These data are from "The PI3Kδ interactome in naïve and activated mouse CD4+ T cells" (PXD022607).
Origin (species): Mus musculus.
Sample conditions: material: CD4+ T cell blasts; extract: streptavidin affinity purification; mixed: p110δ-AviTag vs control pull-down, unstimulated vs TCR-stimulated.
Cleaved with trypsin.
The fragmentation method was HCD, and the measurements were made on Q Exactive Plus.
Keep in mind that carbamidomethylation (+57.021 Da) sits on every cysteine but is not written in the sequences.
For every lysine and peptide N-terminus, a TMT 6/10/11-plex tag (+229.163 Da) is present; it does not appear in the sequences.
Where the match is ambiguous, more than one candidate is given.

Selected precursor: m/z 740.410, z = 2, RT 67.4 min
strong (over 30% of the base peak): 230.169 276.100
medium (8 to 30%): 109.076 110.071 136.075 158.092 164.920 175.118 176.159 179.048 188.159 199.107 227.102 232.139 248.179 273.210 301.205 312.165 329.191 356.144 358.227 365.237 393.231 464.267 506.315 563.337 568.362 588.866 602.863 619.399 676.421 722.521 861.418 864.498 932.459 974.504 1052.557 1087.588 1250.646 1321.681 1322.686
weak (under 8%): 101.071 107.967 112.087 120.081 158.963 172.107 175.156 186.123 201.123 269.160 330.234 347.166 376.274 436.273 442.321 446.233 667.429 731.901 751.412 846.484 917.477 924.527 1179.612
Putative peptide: AYVSTLMGVPGR (0.99)
Calculated mass: 1478.8118 Da; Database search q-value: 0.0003; Protein's organism: Mus musculus; Measured neutral mass: 1478.805 Da
Peak annotations:
230.169  intact tag
232.139  y2
136.075  Imm-Y
175.118  y1
312.165  y3-NH3
329.191  y3
301.205  b1
864.498  b6
464.267  b2
273.210  a1
1052.557  b8
563.337  b3
158.092  y1-NH3
112.087  Imm-R-NH3
1179.612  y11
751.412  b5
436.273  a2
917.477  y9
731.901  precursor-NH3++
846.484  b6-H2O